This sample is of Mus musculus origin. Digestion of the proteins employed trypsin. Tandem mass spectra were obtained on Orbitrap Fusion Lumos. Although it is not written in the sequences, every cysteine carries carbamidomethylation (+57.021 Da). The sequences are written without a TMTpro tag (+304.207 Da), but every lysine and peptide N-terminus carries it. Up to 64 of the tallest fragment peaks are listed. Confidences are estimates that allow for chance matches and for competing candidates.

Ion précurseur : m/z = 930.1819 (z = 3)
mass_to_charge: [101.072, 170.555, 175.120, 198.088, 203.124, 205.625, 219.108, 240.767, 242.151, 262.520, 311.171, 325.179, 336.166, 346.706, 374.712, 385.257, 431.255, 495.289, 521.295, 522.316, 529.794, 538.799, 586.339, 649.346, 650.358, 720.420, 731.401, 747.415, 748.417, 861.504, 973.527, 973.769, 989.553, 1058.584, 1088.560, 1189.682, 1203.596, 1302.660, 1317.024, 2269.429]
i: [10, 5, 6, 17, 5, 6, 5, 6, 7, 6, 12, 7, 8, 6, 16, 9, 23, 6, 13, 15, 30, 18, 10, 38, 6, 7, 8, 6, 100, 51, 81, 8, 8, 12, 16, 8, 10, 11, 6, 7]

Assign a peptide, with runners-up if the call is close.
TDQVIQSLIALVNDPEPEHPLR [0.90]

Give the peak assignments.
748.417 -> b4; 861.504 -> b5; 649.346 -> b3; 374.712 -> y6^2; 522.316 -> y4; 521.295 -> b2; 1058.584 -> b7-H2O; 1302.660 -> y11; 1203.596 -> y10; 101.072 -> imm Q; 385.257 -> y3; 731.401 -> b4-NH3; 989.553 -> b6; 1189.682 -> b8; 242.151 -> internal IQ; 720.420 -> a4; 175.120 -> y1

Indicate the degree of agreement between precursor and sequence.
We calculate m/z 930.1770, so the error is +5.3 ppm.

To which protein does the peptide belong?
E2 ubiquitin-conjugating enzyme (Ube2l3, Q3TIH9), residues 101 to 122.

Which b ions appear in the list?
b2, b3, b4, b5, b6 and b8.

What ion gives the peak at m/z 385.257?
What appears at m/z 385.257 is y3, namely the last 3 residues (PLR), charge 1+.